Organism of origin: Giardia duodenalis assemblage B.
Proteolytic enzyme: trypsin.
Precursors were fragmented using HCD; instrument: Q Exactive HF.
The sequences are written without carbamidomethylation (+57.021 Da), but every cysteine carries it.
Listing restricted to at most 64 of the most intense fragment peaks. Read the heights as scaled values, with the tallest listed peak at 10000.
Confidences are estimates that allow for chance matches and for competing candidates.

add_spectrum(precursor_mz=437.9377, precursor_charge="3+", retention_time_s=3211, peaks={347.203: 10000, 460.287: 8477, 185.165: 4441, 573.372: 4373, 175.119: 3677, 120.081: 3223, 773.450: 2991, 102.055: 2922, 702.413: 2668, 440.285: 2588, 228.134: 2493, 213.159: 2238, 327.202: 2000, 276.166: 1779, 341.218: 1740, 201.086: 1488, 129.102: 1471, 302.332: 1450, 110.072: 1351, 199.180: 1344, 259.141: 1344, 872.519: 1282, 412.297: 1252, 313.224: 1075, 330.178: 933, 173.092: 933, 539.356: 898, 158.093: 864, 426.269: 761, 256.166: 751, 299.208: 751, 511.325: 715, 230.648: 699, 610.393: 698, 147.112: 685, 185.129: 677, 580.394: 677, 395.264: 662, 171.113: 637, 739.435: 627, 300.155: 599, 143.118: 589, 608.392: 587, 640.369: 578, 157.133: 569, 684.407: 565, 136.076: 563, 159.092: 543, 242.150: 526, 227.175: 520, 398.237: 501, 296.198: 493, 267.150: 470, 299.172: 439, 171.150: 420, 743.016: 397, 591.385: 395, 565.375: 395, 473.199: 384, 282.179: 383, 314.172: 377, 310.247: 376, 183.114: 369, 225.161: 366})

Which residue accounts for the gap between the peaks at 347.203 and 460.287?
A gap of 113.084 fits leucine or isoleucine (L/I), residue mass 113.084.

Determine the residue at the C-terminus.
Arginine, i.e. R.

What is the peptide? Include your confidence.
* VLAGVVAELIATR (99%)

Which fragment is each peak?
  175.119 y1
  276.166 y2
  347.203 y3
  460.287 y4
  230.648 y4^2
  573.372 y5
  702.413 y6
  773.450 y7
  872.519 y8
  213.159 b2
  341.218 b4
  440.285 b5
  539.356 b6
  610.393 b7
  739.435 b8
  158.093 y1-NH3
  259.141 y2-NH3
  330.178 y3-NH3
  684.407 y6-H2O
  185.165 a2
  313.224 a4
  143.118 internal-VA-CO
  157.133 internal-LA-CO
  171.113 internal-VA
  173.092 internal-AT
  185.129 internal-LA
  199.180 internal-LI-CO
  201.086 internal-AE
  227.175 internal-LI
  228.134 internal-AGV
  242.150 internal-LAG
  256.166 internal-GVV
  300.155 internal-VAE
  314.172 internal-AEL
  327.202 internal-AGVV
  102.055 Imm-E

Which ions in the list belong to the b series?
b2, b4, b5, b6, b7 and b8.